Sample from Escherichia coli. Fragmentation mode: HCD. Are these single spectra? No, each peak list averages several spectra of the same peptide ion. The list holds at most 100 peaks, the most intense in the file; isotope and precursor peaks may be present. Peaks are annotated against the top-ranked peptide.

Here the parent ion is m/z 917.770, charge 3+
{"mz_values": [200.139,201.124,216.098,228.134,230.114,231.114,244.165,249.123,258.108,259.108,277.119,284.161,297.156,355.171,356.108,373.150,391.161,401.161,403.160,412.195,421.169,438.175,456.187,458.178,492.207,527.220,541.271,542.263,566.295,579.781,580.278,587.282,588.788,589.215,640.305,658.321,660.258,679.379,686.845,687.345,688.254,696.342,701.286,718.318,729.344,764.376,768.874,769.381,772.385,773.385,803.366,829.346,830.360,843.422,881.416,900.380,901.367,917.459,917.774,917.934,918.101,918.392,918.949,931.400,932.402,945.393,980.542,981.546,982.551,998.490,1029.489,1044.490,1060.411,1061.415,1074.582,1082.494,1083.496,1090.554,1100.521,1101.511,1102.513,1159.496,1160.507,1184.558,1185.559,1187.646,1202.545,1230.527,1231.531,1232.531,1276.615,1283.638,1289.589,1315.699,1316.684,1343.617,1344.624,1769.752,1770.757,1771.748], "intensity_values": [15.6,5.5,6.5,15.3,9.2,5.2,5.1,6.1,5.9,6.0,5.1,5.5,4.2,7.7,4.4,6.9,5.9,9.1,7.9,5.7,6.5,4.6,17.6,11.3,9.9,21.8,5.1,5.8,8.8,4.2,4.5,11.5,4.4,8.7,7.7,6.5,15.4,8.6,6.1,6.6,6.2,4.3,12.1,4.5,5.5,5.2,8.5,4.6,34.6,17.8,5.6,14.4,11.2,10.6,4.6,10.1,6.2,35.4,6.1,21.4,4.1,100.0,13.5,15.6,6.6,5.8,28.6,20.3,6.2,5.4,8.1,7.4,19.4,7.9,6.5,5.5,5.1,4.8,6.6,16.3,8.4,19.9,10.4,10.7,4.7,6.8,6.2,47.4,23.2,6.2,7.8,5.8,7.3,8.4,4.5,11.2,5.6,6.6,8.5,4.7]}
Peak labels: 541.27 y5, 542.26 y11-H2O++, 580.28 b11-H2O++, 687.35 b13-H2O++, 696.34 b13++, 729.34 y7, 917.77 precursor+++, 918.10 precursor+++ iso1, 931.40 y9, 932.40 y9 iso1, 1044.49 y10, 1101.51 y11, 1102.51 y11 iso1, 1184.56 y12-H2O, 1185.56 y12-H2O iso1, 1202.55 y12, 1276.62 y25++, 1289.59 y13, 1343.62 y14-NH3, 1344.62 y14-NH3 iso1
Suggested sequence: QAQ[Deamidated]DGHLPTLDLTASTGISDTSYSGSK
Reliability: leaning
Runners-up: Q[Deamidated]AQDGHLPTLDLTASTGISDTSYSGSK (doubtful)
Positional isomers that this scan does not fully resolve.
Source protein: Outer membrane protein TolC (tolC, P02930) | Location: 261-287 | Organism: Escherichia coli